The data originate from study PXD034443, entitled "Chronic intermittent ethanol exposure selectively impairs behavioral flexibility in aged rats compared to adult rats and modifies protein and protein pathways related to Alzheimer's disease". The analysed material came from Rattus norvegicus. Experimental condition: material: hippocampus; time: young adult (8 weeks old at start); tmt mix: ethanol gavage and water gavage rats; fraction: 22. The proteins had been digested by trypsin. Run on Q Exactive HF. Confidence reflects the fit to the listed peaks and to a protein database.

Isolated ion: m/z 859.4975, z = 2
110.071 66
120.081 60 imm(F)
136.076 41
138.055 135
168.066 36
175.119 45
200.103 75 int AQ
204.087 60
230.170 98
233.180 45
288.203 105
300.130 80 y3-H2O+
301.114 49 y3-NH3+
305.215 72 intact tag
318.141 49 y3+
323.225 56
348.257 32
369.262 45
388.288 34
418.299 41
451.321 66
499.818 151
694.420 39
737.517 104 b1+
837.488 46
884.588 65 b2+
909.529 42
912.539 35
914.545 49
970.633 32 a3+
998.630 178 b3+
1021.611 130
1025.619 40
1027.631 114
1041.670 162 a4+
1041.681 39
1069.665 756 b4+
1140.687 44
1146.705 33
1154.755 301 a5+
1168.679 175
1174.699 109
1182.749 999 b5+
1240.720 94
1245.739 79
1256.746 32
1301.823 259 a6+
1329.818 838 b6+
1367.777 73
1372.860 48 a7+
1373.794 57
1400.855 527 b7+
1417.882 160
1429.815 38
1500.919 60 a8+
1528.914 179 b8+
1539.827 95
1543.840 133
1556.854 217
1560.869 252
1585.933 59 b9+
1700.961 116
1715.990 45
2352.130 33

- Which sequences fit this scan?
  #1 (tmtpro)-K(tmtpro)FNALFAQGN (99%)